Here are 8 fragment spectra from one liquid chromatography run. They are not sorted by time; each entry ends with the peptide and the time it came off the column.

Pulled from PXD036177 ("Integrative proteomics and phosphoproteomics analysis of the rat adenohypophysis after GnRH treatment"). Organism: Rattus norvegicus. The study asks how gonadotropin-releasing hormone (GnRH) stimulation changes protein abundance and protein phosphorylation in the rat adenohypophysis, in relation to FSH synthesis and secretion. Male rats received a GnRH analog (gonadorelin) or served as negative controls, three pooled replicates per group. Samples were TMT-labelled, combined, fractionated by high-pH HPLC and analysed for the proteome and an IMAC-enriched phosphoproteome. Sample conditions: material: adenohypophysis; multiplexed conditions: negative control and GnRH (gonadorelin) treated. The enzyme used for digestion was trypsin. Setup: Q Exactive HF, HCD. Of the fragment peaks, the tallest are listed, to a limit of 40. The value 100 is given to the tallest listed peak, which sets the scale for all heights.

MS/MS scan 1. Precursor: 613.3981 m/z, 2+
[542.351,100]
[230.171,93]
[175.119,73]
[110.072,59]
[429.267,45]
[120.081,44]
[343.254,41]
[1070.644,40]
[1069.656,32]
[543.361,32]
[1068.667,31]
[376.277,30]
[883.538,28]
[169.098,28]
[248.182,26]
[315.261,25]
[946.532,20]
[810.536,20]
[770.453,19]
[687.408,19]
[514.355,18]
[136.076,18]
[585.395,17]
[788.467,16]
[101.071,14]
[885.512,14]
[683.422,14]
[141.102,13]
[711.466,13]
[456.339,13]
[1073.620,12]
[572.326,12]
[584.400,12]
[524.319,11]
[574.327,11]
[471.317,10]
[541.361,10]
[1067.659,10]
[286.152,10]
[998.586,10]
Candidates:
1. (+229.16)-ILSPAVLQR (confidence 0.99)
Identified fragments: 175.119 (y1), 683.422 (y6), 770.453 (y7), 883.538 (y8), 343.254 (b1), 456.339 (b2), 711.466 (b5), 810.536 (b6), 286.152 (y2-NH3), 315.261 (a1), 101.071 (imm(Q)), 230.171 (whole tag)
Recorded at 42.6 min

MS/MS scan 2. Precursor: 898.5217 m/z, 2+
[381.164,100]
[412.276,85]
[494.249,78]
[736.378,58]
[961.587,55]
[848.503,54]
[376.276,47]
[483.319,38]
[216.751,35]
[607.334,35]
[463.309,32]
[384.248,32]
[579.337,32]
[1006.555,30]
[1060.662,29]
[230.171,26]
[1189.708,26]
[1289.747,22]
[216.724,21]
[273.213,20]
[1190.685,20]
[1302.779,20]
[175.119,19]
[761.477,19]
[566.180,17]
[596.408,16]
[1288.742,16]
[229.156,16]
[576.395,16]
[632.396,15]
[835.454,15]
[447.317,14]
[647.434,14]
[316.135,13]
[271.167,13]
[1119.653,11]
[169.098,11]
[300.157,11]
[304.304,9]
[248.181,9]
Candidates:
1. (+229.16)-C(+47.98)IIEVLSNALSK(+229.16) (confidence 0.90)
Identified fragments: 376.276 (y1), 463.309 (y2), 576.395 (y3), 647.434 (y4), 761.477 (y5), 848.503 (y6), 961.587 (y7), 1060.662 (y8), 1189.708 (y9), 1302.779 (y10), 381.164 (b1), 494.249 (b2), 607.334 (b3), 736.378 (b4), 835.454 (b5), 579.337 (a3), 230.171 (whole tag)
Recorded at 57.3 min

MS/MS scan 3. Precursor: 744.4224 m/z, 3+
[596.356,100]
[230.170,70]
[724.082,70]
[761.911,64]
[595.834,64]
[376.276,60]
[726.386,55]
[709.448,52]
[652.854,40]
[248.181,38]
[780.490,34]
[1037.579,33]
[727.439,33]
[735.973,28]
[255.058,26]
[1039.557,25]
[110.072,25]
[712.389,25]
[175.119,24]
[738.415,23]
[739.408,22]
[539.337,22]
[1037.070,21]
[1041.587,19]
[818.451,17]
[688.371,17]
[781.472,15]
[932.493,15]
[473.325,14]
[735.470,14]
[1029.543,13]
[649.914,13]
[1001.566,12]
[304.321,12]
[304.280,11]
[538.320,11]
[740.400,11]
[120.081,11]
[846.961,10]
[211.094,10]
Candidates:
1. (+229.16)-SK(+229.16)LC(+57.02)QN(+0.98)NFALGYK(+229.16) (confidence 0.95)
Identified fragments: 376.276 (y1), 539.337 (y2), 596.356 (y3), 709.448 (y4), 780.490 (y5), 1041.587 (y7), 538.320 (b5²⁺), 595.834 (b6²⁺), 652.854 (b7²⁺), 726.386 (b8²⁺), 761.911 (b9²⁺), 818.451 (b10²⁺), 846.961 (b11²⁺), 738.415 (parent-H2O³⁺), 120.081 (imm(F)), 230.170 (whole tag)
Recorded at 39.2 min

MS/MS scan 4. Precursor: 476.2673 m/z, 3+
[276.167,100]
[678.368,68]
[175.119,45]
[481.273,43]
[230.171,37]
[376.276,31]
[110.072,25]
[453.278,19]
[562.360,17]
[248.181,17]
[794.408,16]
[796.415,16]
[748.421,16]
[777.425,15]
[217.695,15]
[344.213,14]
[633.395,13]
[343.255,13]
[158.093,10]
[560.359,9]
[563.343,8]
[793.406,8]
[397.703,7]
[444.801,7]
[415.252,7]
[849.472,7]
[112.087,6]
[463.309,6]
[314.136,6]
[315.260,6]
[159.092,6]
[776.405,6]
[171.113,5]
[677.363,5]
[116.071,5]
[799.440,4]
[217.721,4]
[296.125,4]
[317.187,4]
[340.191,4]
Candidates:
1. (+229.16)-NHPTDAWK(+229.16) (confidence 0.99)
Identified fragments: 376.276 (y1), 562.360 (y2), 633.395 (y3), 748.421 (y4), 849.472 (y5), 344.213 (b1), 481.273 (b2), 340.191 (b4²⁺), 794.408 (b5), 397.703 (b5²⁺), 453.278 (a2), 296.125 (int(PTD-H2O)), 314.136 (int(PTD)), 110.072 (imm(H)), 159.092 (imm(W)), 230.171 (whole tag)
Recorded at 19.4 min

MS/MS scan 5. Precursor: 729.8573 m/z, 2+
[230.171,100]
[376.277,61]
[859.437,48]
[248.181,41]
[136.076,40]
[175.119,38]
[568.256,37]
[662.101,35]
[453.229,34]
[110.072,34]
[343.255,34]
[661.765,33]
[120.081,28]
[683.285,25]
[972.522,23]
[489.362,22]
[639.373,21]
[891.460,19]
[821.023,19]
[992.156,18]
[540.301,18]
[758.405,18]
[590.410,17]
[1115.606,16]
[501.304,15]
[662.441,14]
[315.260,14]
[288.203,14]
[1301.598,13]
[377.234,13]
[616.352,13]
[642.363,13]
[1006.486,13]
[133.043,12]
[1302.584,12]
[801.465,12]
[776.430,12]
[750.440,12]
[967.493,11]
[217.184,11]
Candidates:
1. (+229.16)-FYVHN(+0.98)DMFR (confidence 0.99)
Identified fragments: 175.119 (y1), 453.229 (y3), 568.256 (y4), 683.285 (y5), 540.301 (b2), 639.373 (b3), 776.430 (b4), 891.460 (b5), 1006.486 (b6), 110.072 (imm(H)), 120.081 (imm(F)), 136.076 (imm(Y)), 230.171 (whole tag)
Recorded at 41.0 min

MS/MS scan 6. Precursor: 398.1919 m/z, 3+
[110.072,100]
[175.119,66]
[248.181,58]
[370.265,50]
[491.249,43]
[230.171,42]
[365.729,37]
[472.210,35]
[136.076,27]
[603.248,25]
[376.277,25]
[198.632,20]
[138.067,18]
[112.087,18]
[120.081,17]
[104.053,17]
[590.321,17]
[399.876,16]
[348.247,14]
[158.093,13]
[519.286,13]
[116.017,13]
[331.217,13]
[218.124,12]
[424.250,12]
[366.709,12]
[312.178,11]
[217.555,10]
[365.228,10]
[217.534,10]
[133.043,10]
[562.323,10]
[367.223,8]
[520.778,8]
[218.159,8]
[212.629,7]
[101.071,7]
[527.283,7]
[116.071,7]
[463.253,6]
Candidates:
1. (+229.16)-TC(+57.02)VMC(+57.02)HR (confidence 0.99)
Identified fragments: 175.119 (y1), 312.178 (y2), 472.210 (y3), 603.248 (y4), 331.217 (b1), 491.249 (b2), 590.321 (b3), 158.093 (y1-NH3), 463.253 (a2), 562.323 (a3), 104.053 (imm(M)), 110.072 (imm(H)), 112.087 (imm(R-NH3)), 133.043 (imm(C(cam))), 230.171 (whole tag)
Recorded at 11.1 min

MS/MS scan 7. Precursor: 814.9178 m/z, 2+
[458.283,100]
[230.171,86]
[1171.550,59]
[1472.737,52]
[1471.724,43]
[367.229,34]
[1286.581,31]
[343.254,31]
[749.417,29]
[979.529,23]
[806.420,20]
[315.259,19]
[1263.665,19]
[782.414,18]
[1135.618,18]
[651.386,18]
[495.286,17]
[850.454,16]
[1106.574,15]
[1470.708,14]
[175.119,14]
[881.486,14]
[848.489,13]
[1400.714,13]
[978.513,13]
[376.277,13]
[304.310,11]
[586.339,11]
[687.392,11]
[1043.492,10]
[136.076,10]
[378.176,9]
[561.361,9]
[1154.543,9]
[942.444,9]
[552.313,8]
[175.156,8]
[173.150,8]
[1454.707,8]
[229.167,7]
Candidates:
1. (+229.16)-IN(+0.98)QTYQQQYGR (confidence 0.99)
Identified fragments: 175.119 (y1), 942.444 (y7), 1043.492 (y8), 1171.550 (y9), 1286.581 (y10), 343.254 (b1), 458.283 (b2), 586.339 (b3), 687.392 (b4), 850.454 (b5), 978.513 (b6), 1106.574 (b7), 1454.707 (b10), 378.176 (y3-NH3), 315.259 (a1), 136.076 (imm(Y)), 230.171 (whole tag)
Recorded at 23.6 min

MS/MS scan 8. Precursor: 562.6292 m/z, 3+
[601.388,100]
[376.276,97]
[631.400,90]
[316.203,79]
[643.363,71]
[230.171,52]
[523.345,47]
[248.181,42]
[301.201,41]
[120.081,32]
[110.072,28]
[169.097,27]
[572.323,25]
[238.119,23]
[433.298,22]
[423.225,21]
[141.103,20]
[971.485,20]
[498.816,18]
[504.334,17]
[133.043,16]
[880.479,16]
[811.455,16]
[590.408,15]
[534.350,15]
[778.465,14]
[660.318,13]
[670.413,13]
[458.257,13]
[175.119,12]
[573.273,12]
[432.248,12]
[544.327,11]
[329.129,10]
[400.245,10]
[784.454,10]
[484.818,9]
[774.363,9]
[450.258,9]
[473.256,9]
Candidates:
1. (+229.16)-NNN(+0.98)SNQNFFK(+229.16) (confidence 0.95)
Identified fragments: 376.276 (y1), 523.345 (y2), 670.413 (y3), 784.454 (y4), 458.257 (b2), 660.318 (b4), 774.363 (b5), 120.081 (imm(F)), 230.171 (whole tag)
Recorded at 32.1 min